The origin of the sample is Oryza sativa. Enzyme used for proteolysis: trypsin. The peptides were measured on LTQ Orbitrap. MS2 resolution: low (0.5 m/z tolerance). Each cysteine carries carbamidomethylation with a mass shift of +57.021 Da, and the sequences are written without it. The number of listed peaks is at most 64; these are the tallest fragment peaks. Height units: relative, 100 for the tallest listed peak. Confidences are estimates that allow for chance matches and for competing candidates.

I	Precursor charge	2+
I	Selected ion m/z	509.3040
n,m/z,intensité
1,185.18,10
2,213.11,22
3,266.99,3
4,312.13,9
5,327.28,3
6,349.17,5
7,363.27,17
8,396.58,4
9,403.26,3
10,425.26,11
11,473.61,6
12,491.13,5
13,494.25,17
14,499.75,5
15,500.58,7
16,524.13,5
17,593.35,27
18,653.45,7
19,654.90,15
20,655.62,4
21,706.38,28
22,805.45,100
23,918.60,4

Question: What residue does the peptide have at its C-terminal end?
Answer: That is lysine (K).

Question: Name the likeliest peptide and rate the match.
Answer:
1) VIVLVMSEK - very high

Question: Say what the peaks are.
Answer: 805.45: y7, 706.38: y6, 593.35: y5, 213.11: b2, 363.27: y3, 494.25: y4, 425.26: b4, 185.18: a2, 312.13: b3, 524.13: b5, 655.62: b6, 918.60: y8, 403.26: y7++

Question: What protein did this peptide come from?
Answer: Os08g0273300 protein (Os08g0273300, A3BRE9), residues 125 to 133.

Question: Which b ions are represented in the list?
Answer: b2, b3, b4, b5 and b6.